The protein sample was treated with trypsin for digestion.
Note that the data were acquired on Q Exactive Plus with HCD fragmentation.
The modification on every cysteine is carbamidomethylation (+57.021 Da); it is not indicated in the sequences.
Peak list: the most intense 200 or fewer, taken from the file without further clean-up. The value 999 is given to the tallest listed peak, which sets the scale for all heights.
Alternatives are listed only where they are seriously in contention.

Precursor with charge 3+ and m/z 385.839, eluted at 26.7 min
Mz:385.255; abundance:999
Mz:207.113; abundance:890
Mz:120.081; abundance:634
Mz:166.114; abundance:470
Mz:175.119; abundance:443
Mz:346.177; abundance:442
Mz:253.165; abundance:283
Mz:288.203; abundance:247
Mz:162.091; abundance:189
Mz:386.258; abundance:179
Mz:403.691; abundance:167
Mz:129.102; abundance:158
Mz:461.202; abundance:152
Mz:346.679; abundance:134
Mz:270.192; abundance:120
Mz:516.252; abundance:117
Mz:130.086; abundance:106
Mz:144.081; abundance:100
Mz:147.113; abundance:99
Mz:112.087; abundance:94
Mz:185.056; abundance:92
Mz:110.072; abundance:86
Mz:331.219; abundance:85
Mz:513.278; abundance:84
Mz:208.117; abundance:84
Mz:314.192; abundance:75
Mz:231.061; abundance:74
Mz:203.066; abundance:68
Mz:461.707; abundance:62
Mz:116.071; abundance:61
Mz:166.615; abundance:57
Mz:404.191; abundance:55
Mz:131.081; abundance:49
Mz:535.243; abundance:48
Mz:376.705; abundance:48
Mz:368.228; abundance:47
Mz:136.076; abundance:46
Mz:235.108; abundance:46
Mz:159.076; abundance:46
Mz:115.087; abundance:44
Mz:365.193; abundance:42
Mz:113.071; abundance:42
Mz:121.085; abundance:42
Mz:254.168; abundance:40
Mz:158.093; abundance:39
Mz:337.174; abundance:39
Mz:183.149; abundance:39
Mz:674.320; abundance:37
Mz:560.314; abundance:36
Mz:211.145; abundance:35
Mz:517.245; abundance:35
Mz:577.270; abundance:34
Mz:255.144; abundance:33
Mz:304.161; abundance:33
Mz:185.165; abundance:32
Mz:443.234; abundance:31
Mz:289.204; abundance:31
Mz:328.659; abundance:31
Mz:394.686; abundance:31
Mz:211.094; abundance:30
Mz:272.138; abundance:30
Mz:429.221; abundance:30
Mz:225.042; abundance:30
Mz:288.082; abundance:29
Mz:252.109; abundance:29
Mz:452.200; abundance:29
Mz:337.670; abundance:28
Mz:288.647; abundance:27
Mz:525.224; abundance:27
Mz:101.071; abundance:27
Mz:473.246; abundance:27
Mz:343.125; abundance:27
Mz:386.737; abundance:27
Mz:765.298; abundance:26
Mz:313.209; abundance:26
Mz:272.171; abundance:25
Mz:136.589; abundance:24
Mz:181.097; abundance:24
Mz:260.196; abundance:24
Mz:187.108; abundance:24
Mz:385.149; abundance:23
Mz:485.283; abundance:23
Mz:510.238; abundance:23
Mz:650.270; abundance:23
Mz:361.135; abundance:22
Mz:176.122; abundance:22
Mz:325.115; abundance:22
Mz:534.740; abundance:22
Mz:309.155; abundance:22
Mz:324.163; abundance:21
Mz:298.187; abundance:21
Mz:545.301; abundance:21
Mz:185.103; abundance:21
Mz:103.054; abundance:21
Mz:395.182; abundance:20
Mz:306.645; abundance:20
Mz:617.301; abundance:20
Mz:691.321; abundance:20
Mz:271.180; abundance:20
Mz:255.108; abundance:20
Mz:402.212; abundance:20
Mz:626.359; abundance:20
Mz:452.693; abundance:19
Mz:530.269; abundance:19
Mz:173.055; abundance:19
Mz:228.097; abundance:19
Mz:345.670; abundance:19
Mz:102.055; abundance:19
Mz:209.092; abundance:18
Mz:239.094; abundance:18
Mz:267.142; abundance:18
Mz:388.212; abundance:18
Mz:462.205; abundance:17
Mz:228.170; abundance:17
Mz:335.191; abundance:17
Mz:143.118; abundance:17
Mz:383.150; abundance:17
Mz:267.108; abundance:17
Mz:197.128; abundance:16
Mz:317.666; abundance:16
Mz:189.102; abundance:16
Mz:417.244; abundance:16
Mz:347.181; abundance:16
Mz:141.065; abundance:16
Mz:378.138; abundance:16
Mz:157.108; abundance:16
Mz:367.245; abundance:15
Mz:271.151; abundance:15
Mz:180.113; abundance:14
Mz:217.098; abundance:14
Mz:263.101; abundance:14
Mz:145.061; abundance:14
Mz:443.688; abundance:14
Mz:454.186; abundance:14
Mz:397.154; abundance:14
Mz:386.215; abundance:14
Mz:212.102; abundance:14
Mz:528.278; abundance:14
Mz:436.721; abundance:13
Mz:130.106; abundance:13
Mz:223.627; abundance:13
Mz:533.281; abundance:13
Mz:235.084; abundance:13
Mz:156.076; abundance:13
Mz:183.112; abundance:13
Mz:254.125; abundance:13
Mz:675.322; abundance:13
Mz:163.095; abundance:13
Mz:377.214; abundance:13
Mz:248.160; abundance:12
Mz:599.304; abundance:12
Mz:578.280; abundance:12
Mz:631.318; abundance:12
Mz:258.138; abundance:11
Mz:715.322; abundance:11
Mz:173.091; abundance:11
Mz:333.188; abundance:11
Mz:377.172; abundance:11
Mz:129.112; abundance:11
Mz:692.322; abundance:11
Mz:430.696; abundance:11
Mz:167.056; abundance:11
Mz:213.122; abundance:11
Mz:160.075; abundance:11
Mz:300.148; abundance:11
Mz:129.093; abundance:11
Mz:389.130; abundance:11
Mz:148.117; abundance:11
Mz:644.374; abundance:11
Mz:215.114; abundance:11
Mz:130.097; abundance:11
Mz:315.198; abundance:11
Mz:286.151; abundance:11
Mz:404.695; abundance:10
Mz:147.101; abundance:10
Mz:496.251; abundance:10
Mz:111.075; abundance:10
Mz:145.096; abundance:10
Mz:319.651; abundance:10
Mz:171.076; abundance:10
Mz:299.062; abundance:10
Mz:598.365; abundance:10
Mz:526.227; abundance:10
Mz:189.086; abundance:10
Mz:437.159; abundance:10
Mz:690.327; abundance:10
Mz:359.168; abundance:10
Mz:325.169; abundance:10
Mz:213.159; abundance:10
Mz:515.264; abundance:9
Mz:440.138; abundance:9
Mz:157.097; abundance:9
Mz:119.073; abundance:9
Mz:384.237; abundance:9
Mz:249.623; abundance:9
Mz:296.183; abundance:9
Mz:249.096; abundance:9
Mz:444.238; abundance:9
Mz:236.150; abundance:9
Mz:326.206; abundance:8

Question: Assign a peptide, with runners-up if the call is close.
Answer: {"SFDDGTSDRR": "near certain"}

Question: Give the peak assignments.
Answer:
112.087  Imm-R-NH3
120.081  Imm-F
121.085  Imm-F isotope
129.112  Imm-R
131.081  GT-CO internal
141.065  GT-H2O internal
145.061  DG-CO internal
157.108  y1-H2O
158.093  y1-NH3
159.076  GT internal
166.114  y2^2+
166.615  y2^2+ isotope
171.076  TS-H2O internal
173.055  DG internal
175.119  y1
176.122  y1 isotope
185.056  SD-H2O internal
189.086  TS internal
203.066  SD internal
207.113  a2
208.117  a2 isotope
215.114  y3-NH3^2+
217.098  b2-H2O
223.627  y3^2+
231.061  DD internal
235.108  b2
258.138  y4-H2O^2+
263.101  FD internal
267.142  y4^2+
288.082  DDG internal
309.155  y5-NH3^2+
313.209  y2-H2O
314.192  y2-NH3
315.198  y2-NH3 isotope
317.666  y5^2+
331.219  y2
337.174  y6-H2O^2+
346.177  y6^2+
346.679  y6^2+ isotope
347.181  y6^2+ 2nd isotope
359.168  SDR internal
361.135  DGTS internal
389.130  DDGT internal
394.686  y7-H2O^2+
395.182  y7-NH3^2+
403.691  y7^2+
404.191  y7^2+ isotope
404.695  y7^2+ 2nd isotope
429.221  y3-NH3
452.200  y8-H2O^2+
452.693  y8-NH3^2+
461.202  y8^2+
461.707  y8^2+ isotope
462.205  y8^2+ 2nd isotope
515.264  y4-H2O
516.252  y4-NH3
533.281  y4
534.740  y9^2+
617.301  y5-NH3
674.320  y6-NH3
675.322  y6-NH3 isotope

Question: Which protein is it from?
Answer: Large ribosomal subunit protein eL27y (RPL27B, Q8LCL3), residues 28 to 37.

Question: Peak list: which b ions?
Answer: b2.